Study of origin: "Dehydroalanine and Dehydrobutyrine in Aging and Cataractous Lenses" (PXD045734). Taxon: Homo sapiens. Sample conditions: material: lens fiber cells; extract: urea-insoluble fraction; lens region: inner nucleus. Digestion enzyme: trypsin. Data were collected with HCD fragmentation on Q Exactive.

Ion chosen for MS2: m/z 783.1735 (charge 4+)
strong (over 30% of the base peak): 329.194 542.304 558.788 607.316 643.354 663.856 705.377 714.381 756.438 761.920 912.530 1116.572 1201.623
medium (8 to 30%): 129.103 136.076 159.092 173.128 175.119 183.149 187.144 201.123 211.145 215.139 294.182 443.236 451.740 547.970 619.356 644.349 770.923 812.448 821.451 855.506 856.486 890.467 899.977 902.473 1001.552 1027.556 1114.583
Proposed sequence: K(+58.01)YRIPADVDPLTITSSLSSDGVLTVNGPR, probability 55%
Measured neutral mass: 3128.665 Da
Peak annotations:
imm Y: 136.08
int(SL-CO): 173.13
y1: 175.12
int(IP-CO): 183.15
int(LT-CO): 187.14
int(SL): 201.12
int(IP): 211.15
int(LT): 215.14
y3: 329.19
y4: 443.24
b7^2: 451.74
y5: 542.30
b14^3: 547.97
b9^2: 558.79
b10^2: 607.32
b4: 619.36
y6: 643.35
b11^2: 663.86
b12-H2O^2: 705.38
b12^2: 714.38
y7: 756.44
b13-H2O^2: 761.92
b13^2: 770.92
b14-H2O^2: 812.45
b14^2: 821.45
y8: 855.51
b7: 902.47
y9: 912.53
b8: 1001.55
y10: 1027.56
y11: 1114.58
b9: 1116.57
y12: 1201.62